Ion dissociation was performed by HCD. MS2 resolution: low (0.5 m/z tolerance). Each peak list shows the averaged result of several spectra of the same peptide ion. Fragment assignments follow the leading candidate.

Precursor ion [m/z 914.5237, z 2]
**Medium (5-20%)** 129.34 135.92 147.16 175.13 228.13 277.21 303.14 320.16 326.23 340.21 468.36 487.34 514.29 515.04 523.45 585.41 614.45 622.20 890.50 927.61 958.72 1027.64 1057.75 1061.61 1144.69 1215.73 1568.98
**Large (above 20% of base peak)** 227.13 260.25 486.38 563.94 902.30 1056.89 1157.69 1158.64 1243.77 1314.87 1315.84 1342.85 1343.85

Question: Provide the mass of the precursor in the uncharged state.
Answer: 1827.033 Da = 2 × (m/z − 1.00728).

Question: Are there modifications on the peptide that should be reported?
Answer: No reportable modification.

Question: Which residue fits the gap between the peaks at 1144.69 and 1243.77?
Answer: Difference 99.08, in line with valine (V) (residue mass 99.07).

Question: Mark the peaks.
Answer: 147.16 (y_1 +K), 260.25 (y_2 +L), 486.38 (y_4 +PE), 585.41 (y_5 +V), 320.16 (b_2 +YR), 958.72 (b_8), 523.45 (b_9^2+ +S), 1144.69 (b_10 +V), 1243.77 (b_11 +V), 1342.85 (b_12 +V), 1568.98 (b_14 +PE), 468.36 (y_4-H2O), 303.14 (b_2-NH3), 1027.64 (b_9-H2O), 563.94 (b_10-H2O^2+), 1215.73 (a_11), 1314.87 (a_12), 1343.85 (b_12 13C)

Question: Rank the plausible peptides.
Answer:
1) YRPSMPILSVVVPELK (prob. 99%)

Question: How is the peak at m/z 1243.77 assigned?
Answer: The peak at m/z 1243.77 belongs to b_11, i.e. the first 11 residues (YRPSMPILSVV), charge 1+.

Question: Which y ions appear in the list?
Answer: y1, y2, y4 and y5.

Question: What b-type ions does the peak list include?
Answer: b2, b8, b9, b10, b11, b12 and b14.